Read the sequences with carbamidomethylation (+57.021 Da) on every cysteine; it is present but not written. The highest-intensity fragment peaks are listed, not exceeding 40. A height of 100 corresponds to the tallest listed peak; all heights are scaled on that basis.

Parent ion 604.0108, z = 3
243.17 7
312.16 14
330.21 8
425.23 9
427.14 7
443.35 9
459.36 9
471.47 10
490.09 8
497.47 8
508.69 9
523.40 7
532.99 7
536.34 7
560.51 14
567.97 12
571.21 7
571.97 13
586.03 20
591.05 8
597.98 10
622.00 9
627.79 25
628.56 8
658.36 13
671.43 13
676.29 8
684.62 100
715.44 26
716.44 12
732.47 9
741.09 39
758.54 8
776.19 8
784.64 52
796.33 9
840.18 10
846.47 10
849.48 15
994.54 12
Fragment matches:
- b2, 243.17
- b3-H2O, 312.16
- b3, 330.21
- b4-H2O, 425.23
- b4, 443.35
- y4, 459.36
- y14^3, 523.40
- y10^2, 571.21
- y11^2, 627.79
- y6, 671.43
- y12^2, 684.62
- y13^2, 741.09
- y7, 758.54
- y14^2, 784.64
- y15-H2O^2, 840.18
- y15^2, 849.48
Candidate sequences: {"(+42.01)-AESIIIRVQSPDGVKR": "very strong, 99%"}
Chemical formula: C78H136N24O25
Matched intensity: 56%
Cleavages seen: 9 of 15

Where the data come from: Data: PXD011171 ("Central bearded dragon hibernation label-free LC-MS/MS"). Taxon: Pogona vitticeps. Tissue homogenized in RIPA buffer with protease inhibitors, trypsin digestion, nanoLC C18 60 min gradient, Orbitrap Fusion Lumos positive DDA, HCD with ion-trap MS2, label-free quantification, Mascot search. Enzymatic digestion was performed using trypsin. The instrument used was Orbitrap Fusion Lumos. Fragment m/z values are accurate only to about 0.5.